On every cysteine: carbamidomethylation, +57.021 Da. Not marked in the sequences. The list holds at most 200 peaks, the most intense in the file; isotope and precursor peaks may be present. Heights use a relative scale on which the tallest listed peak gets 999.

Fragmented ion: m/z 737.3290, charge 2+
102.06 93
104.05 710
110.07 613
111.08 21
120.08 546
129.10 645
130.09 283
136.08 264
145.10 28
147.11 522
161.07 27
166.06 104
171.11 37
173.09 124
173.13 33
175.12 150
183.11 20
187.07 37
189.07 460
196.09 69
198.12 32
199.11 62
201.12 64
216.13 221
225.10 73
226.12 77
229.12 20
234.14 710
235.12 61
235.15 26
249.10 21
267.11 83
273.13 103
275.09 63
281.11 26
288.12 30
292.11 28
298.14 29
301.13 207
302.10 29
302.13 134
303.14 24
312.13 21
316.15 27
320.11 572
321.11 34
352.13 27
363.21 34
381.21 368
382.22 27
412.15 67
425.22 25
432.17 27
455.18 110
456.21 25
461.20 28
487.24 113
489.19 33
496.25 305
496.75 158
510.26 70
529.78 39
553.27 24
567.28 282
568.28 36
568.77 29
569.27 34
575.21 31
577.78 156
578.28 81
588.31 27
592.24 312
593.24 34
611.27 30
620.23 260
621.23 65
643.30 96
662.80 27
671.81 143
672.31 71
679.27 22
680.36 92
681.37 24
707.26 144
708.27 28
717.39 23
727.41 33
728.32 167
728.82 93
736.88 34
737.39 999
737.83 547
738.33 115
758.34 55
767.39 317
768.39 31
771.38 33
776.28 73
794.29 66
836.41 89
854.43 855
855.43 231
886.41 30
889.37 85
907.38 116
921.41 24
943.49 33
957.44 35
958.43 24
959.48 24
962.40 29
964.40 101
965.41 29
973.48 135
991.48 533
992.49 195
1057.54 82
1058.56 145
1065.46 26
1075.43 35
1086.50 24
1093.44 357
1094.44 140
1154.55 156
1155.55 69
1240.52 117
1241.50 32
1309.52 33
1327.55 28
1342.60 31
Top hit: MGMYHSSLGEFSK (confidence 0.99)
Modified residues: none
Precursor error: +0.4 ppm
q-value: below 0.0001
Taxon: Myxococcus xanthus
Annotated peaks:
- y8, 854.43
- Imm-M, 104.05
- y2, 234.14
- y1-H2O, 129.10
- Imm-H, 110.07
- b3, 320.11
- Imm-F, 120.08
- y9, 991.48
- y1, 147.11
- b2, 189.07
- y3, 381.21
- b10, 1093.44
- y7, 767.39
- a5, 592.24
- y9^2, 496.25
- y1-NH3, 130.09
- y5, 567.28
- Imm-Y, 136.08
- b5, 620.23
- y8+i, 855.43
- y2-H2O, 216.13
- int(YH), 301.13
- y9+i, 992.49
- precursor-H2O^2, 728.32
- y9^2+i, 496.75
- y10^2, 577.78
- y10, 1154.55
- b6, 707.26
- y12^2, 671.81
- b10+i, 1094.44
- y9-H2O, 973.48
- b11, 1240.52
- b8, 907.38
- y9-H2O^2, 487.24
- int(YH-CO), 273.13
- b9, 964.40
- y11^2, 643.30
- Imm-E, 102.06
- precursor-H2O^2+i, 728.82
- y6, 680.36
- y8-H2O, 836.41
- b8-H2O, 889.37
- y10^2+i, 578.28
- int(HS), 225.10
- b7-H2O, 776.28
- y12^2+i, 672.31
- y4, 510.26
- y10+i, 1155.55
- b7, 794.29
- b5+i, 621.23
- int(SL), 201.12
- int(GE), 187.07
- int(LG), 171.11
- y5+i, 568.28
- b10-H2O, 1075.43
- y3-H2O, 363.21
- a5+i, 593.24
- b3+i, 321.11
- int(SL-CO), 173.13
- b12-H2O, 1309.52
- int(GMYH), 489.19
- y12, 1342.60
- y7+i, 768.39
- b3-H2O, 302.10
- a3, 292.11
- b12, 1327.55
- int(GMY), 352.13
- int(MYH), 432.17
- a2, 161.07
- y12-H2O^2, 662.80
- y3+i, 382.22
- a10, 1065.46
- y2+i, 235.15
- int(HSSL), 425.22
- y6+i, 681.37
- a6, 679.27
- int(HSS), 312.13
- Imm-H+i, 111.08
- int(SL-H2O), 183.11

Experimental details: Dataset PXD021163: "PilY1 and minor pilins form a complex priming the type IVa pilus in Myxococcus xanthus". Material from Myxococcus xanthus DK 1622 was analysed. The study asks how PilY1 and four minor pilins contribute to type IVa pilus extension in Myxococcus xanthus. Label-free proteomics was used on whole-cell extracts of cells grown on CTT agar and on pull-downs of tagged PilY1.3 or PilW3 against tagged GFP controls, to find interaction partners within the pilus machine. The sample: strain: DK1622 derivative. Protein digestion was performed with trypsin. The mass spectrometer was Q Exactive.